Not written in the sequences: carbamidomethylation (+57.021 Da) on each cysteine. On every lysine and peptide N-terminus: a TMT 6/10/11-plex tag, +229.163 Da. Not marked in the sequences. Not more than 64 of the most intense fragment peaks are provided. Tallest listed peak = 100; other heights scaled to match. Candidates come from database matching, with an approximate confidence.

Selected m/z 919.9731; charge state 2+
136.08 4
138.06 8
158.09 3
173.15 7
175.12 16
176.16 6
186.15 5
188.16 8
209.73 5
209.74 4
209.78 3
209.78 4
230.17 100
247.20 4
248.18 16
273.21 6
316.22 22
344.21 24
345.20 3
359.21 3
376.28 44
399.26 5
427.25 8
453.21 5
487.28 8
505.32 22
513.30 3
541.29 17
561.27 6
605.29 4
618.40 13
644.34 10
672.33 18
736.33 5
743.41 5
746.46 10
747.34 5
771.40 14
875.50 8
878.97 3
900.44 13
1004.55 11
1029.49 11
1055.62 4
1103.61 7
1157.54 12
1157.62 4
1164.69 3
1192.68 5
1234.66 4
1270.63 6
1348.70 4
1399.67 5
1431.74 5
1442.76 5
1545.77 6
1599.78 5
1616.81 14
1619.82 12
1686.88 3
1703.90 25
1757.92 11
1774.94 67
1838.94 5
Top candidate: NM[Oxidation]NMVEEQIEK
Assignment confidence: 99%
Could also be: nothing close
Mods: oxidation on M2; Chemical formula: C71[13C]8H133N17[15N]2O26S2; Error: -0.2 ppm; Intensity explained: 55%; Bonds covered: 10 of 10; Neutral mass: 1837.932 Da; Cleavage: one end was not made by the enzyme; Residues the ladder does not order: none
Assignments:
- 230.17: intact tag
- 376.28: y_1
- 344.21: b_1
- 505.32: y_2
- 316.22: a_1
- 672.33: b_4-CH4SO
- 541.29: b_3-CH4SO
- 771.40: b_5-CH4SO
- 900.44: b_6-CH4SO
- 618.40: y_3
- 1157.54: b_8-CH4SO
- 1004.55: y_6
- 1029.49: b_7-CH4SO
- 746.46: y_4
- 875.50: y_5
- 427.25: b_2-CH4SO
- 1103.61: y_7
- 1270.63: b_9-CH4SO
- 1838.94: precursor
- 736.33: b_4
- 1399.67: b_10-CH4SO
- 1431.74: y_10-CH4SO
- 1234.66: y_8
- 605.29: b_3
- 1348.70: y_9

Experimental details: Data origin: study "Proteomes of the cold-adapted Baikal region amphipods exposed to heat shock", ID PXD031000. Experimental condition: organism: Eulimnogammarus cyaneus; material: whole body; mixed conditions: heat shock (24.6 °C, 24 h), control 6 °C before and after exposition, pooled reference. The protein sample was treated with trypsin for digestion. What were the spectra measured on? Q Exactive. Fragments with a clear isotope pattern were recalculated as singly charged ions.